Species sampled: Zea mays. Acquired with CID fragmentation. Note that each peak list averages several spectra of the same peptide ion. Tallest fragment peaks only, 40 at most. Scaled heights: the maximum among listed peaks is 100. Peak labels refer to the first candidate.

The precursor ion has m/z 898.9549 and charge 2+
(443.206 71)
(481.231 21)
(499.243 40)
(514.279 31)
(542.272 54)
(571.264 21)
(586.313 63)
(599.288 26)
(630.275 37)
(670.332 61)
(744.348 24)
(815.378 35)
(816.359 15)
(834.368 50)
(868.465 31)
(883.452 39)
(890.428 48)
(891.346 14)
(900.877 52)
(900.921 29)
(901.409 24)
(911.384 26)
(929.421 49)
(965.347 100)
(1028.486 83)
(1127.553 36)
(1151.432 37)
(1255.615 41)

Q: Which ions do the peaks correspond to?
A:
- y9, 1028.486
- b4, 443.206
- y5, 586.313
- b7, 670.332
- b5, 542.272
- y8, 929.421
- p-NH3 2+, 890.428
- y12, 1255.615
- y10, 1127.553
- y7, 815.378
- a5, 514.279
- b9, 868.465
- b6, 599.288

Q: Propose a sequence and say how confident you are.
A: LVN(deam)DVGAVVNNDPEVNK
Conf.: near certain, 99%

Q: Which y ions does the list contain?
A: y5, y7, y8, y9, y10 and y12.

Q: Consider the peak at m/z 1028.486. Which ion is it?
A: m/z 1028.486 = y9; the last 9 residues (VNNDPEVNK), charge 1+.

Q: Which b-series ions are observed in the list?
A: b4, b5, b6, b7 and b9.